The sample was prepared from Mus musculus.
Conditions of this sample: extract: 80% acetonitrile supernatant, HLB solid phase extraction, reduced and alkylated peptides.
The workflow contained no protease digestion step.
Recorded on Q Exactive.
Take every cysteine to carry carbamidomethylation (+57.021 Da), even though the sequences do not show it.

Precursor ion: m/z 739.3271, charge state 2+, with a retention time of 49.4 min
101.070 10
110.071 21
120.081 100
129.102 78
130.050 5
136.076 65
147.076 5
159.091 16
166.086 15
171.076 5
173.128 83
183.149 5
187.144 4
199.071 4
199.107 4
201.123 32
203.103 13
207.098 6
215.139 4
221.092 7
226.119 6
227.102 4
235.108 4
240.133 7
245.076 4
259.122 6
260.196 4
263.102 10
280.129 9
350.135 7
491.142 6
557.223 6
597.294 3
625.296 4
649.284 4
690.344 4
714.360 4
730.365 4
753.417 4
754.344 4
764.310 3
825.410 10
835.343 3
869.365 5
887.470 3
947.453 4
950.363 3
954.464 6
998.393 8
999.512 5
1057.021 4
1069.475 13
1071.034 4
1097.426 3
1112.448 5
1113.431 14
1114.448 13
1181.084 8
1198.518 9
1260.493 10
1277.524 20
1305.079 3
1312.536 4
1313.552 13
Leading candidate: SIYGEKFEDENF
Match confidence: almost certain
Mods: none
Calculated monoisotopic mass: 1476.6409 Da
Mass error: -0.8 ppm
Bond coverage: 7 of 11
Precursor neutral mass: 1476.640 Da
Order not shown by the fragments: S1-I2, G4-F7
Ions assigned: 120.081 -> imm(F), 136.076 -> imm(Y), 166.086 -> y1, 173.128 -> a2, 201.123 -> b2, 221.092 -> internal YG, 245.076 -> internal ED, 263.102 -> y2-NH3, 280.129 -> y2, 350.135 -> internal YGE, 825.410 -> b7, 954.464 -> b8, 1069.475 -> b9, 1097.426 -> y9-NH3, 1114.448 -> y9, 1198.518 -> b10, 1260.493 -> y10-NH3, 1277.524 -> y10